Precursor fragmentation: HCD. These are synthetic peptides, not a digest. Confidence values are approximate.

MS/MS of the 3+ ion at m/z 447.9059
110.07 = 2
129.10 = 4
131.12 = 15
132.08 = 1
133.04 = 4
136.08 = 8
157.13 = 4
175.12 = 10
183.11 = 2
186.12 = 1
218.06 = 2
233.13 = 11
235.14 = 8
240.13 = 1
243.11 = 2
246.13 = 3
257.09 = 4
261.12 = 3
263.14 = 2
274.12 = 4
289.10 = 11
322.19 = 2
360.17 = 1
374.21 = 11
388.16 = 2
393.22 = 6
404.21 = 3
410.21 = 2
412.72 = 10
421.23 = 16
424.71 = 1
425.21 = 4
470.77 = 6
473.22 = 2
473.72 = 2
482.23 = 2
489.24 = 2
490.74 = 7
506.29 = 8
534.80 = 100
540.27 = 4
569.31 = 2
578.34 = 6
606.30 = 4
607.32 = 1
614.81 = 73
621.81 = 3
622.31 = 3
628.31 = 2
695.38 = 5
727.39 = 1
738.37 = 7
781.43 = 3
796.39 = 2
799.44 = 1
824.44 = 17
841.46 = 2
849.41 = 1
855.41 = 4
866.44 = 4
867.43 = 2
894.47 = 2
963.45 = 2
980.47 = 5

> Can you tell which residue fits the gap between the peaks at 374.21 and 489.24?
Gap 115.03: aspartate (D), residue mass 115.03.

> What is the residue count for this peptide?
Peptide length = 12 residues.

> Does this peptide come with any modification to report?
Yes. Present: carbamidomethylation on C2.

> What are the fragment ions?
175.12 (y1+) | 374.21 (y3+) | 489.24 (y4+) | 841.46 (y7+) | 421.23 (y7++) | 470.77 (y8++) | 506.29 (y9++) | 534.80 (y10++) | 614.81 (y11++) | 410.21 (y11+++) | 274.12 (b2+) | 628.31 (y5-NH3+) | 727.39 (y6-NH3+) | 824.44 (y7-NH3+) | 412.72 (y7-NH3++) | 606.30 (y11-NH3++) | 540.27 (b10-NH3++) | 246.13 (a2+) | 218.06 (internal-C[Carbamidomethyl]G) | 289.10 (internal-C[Carbamidomethyl]GA) | 388.16 (internal-C[Carbamidomethyl]GAV) | 133.04 (immonium C(cam))

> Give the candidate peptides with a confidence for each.
LC[Carbamidomethyl]GAVPVRDQAR (confidence 99%)